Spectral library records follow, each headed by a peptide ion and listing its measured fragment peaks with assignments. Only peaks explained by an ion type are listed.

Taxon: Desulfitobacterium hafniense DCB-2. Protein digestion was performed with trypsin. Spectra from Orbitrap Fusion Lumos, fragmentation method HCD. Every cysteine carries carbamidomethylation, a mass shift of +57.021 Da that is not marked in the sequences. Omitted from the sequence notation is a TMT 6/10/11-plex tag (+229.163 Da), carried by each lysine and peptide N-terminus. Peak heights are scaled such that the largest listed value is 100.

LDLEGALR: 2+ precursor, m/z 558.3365
[102.055, 3] [imm(E)]  [112.087, 2] [imm(R-NH3)]
[158.093, 7] [y1-NH3]  [175.120, 26] [y1]
[230.171, 100] [intact tag]  [242.151, 2] [int GAL]
[271.178, 9] [y2-NH3]  [288.204, 2] [y2]
[300.157, 3] [int LEG]  [315.261, 9] [a1]
[343.256, 10] [b1]  [371.195, 1] [int LEGA]
[399.236, 2] [y4-NH3]  [416.263, 14] [y4]
[458.283, 21] [b2]  [545.306, 2] [y5]
[571.368, 11] [b3]  [658.391, 20] [y6]
[672.416, 2] [a4]  [700.411, 10] [b4]
[757.432, 25] [b5]  [773.417, 10] [y7]
[800.474, 11] [a6]  [828.469, 22] [b6]
[941.559, 2] [b7]
Reliability: firm, 99%

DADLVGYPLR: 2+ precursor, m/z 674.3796
[112.087, 2] [imm(R-NH3)]  [136.076, 28] [imm(Y)]
[157.109, 2] [y1-H2O]  [158.093, 8] [y1-NH3]
[175.120, 48] [y1]  [183.150, 23] [int PL-CO]
[185.166, 2] [int LV-CO]  [187.072, 1] [int AD]
[201.124, 1] [int DL-CO]  [211.145, 15] [int PL]
[213.161, 2] [int LV]  [229.119, 1] [int DL]
[230.171, 18] [intact tag]  [233.130, 1] [int YP-CO]
[261.125, 2] [int YP]  [270.183, 2] [int LVG]
[271.178, 12] [y2-NH3]  [288.205, 1] [y2]
[300.157, 3] [int ADL]  [318.146, 2] [int GYP]
[345.199, 25] [b1]  [368.231, 54] [y3-NH3]
[385.258, 16] [y3]  [388.242, 6] [a2]
[399.226, 1] [int ADLV]  [416.237, 9] [b2]
[513.254, 2] [b3-H2O]  [531.264, 100] [b3]
[531.293, 5] [y4-NH3]  [548.322, 6] [y4]
[588.317, 2] [y5-NH3]  [605.344, 15] [y5]
[616.354, 7] [a4]  [626.339, 1] [b4-H2O]
[644.349, 58] [b4]  [665.376, 4] [precursor-H2O²⁺]
[704.412, 11] [y6]  [715.423, 7] [a5]
[725.407, 2] [b5-H2O]  [743.417, 29] [b5]
[772.444, 1] [a6]  [782.428, 1] [b6-H2O]
[800.439, 82] [b6]  [817.497, 68] [y7]
[915.498, 3] [y8-NH3]  [932.524, 9] [y8]
[935.508, 27] [a7]  [963.503, 31] [b7]
[1003.561, 48] [y9]  [1060.557, 2] [b8]
Reliability: firm, 99%

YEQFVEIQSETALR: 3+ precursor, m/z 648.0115
[101.071, 4] [imm(Q)]  [102.055, 5] [imm(E)]
[120.081, 43] [imm(F)]  [157.134, 2] [int AL-CO]
[158.093, 5] [y1-NH3]  [173.093, 2] [int TA]
[175.120, 22] [y1]  [185.129, 2] [int AL]
[189.088, 2] [int SE-CO]  [198.088, 3] [int QS-H2O]
[199.072, 2] [int SE-H2O]  [201.124, 2] [int VE-CO]
[216.099, 2] [int QS]  [217.083, 3] [int SE]
[219.150, 3] [int FV-CO]  [229.119, 5] [int VE]
[230.171, 11] [intact tag]  [242.151, 4] [int IQ]
[247.145, 1] [int FV]  [271.178, 8] [y2-NH3]
[288.204, 5] [y2]  [300.120, 4] [int SET-H2O]
[318.131, 3] [int SET]  [327.131, 2] [int QSE-H2O]
[342.215, 3] [y3-NH3]  [345.142, 2] [int QSE]
[359.242, 7] [y3]  [365.241, 4] [a1]
[389.169, 2] [int SETA]  [393.236, 13] [b1]
[393.711, 4] [y7-H2O²⁺]  [442.280, 1] [y4-H2O]
[443.264, 2] [y4-NH3]  [460.290, 19] [y4]
[494.284, 6] [a2]  [522.279, 34] [b2]
[571.323, 3] [y5-H2O]  [589.333, 11] [y5]
[622.343, 15] [a3]  [650.338, 100] [b3]
[658.355, 3] [y6-H2O]  [676.366, 47] [y6]
[769.412, 24] [a4]  [779.396, 1] [b4-H2O]
[780.383, 2] [b4-NH3]  [786.414, 10] [y7-H2O]
[787.402, 12] [y7-NH3]  [797.407, 77] [b4]
[804.425, 36] [y7]  [868.481, 5] [a5]
[879.452, 1] [b5-NH3]  [896.476, 24] [b5]
[899.499, 2] [y8-H2O]  [917.509, 20] [y8]
[997.524, 6] [a6]  [1025.519, 36] [b6]
[1028.542, 6] [y9-H2O]  [1046.552, 23] [y9]
[1138.604, 2] [b7]  [1145.621, 3] [y10]
[1146.624, 3] [y10 M+1]
Reliability: firm, 99%

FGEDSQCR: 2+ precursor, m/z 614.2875
[101.072, 3] [imm(Q)]  [112.088, 4] [imm(R-NH3)]
[120.081, 6] [imm(F)]  [133.044, 12] [imm(C(cam))]
[158.093, 18] [y1-NH3]  [159.077, 2] [int GE-CO]
[175.120, 33] [y1]  [185.057, 2] [int DS-H2O]
[187.072, 5] [int GE]  [198.089, 2] [int SQ-H2O]
[203.068, 2] [int DS]  [216.099, 6] [int SQ]
[230.172, 58] [intact tag]  [284.090, 2] [int GED-H2O]
[289.098, 2] [int QC]  [302.100, 6] [int GED]
[313.116, 3] [int DSQ-H2O]  [318.125, 31] [y2-NH3]
[331.127, 2] [int DSQ]  [335.152, 9] [y2]
[349.246, 14] [a1]  [376.131, 3] [int SQC]
[377.242, 17] [b1]  [389.133, 3] [int GEDS]
[434.264, 12] [b2]  [446.185, 4] [y3-NH3]
[463.211, 5] [y3]  [532.234, 4] [y4-H2O]
[533.217, 5] [y4-NH3]  [535.312, 11] [a3]
[550.244, 100] [y4]  [563.307, 27] [b3]
[605.284, 5] [precursor-H2O²⁺]  [647.261, 2] [y5-H2O]
[648.245, 5] [y5-NH3]  [660.324, 3] [b4-H2O]
[665.272, 17] [y5]  [678.335, 94] [b4]
[737.372, 8] [a5]  [747.357, 9] [b5-H2O]
[765.367, 23] [b5]  [794.315, 4] [y6]
[834.310, 4] [y7-NH3]  [851.337, 28] [y7]
[865.432, 14] [a6]  [875.416, 4] [b6-H2O]
[893.426, 20] [b6]
Reliability: firm, 99%